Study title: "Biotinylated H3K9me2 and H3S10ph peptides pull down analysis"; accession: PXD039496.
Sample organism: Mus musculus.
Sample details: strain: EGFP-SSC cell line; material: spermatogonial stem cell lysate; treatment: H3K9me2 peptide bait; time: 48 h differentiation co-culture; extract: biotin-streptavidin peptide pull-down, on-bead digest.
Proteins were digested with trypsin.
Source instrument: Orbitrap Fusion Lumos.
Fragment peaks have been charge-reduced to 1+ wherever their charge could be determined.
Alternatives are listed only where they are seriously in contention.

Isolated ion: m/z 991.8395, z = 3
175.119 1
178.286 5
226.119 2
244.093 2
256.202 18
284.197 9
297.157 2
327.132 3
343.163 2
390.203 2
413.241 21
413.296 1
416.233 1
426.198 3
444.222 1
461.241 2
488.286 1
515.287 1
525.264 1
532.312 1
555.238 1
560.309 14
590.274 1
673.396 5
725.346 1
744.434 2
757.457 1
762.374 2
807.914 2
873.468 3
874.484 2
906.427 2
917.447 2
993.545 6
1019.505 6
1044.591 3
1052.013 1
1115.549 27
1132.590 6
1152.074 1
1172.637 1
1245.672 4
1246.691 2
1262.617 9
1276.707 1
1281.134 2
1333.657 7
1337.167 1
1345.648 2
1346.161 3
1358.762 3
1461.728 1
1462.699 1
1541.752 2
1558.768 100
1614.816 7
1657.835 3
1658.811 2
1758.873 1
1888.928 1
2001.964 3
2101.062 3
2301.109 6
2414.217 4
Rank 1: [Carbamidomethyl]-ILEFLAEVNETVPQAFPTHYEEALR [75%]
Matched peaks: 1558.768: y13, 1115.549: y9, 413.241: b3, 256.202: a2, 560.309: b4, 284.197: b2, 1262.617: y10, 1333.657: y11, 2301.109: y20, 673.396: b5, 2414.217: y21, 2001.964: y17, 1346.161: y23^2 iso1, 1657.835: y14, 873.468: b7, 2101.062: y18, 744.434: b6, 297.157: int(PQA), 244.093: int(NE), 226.119: int(PQ), 343.163: int(EVN), 1541.752: y13-NH3, 390.203: int(LEF), 917.447: y7, 1345.648: y23^2, 461.241: int(EFLA), 762.374: y6-H2O, 1281.134: y22^2, 532.312: a4, 488.286: y4, 444.222: int(PQAF), 1337.167: y23-NH3^2, 175.119: y1, 1758.873: y15, 1461.728: y12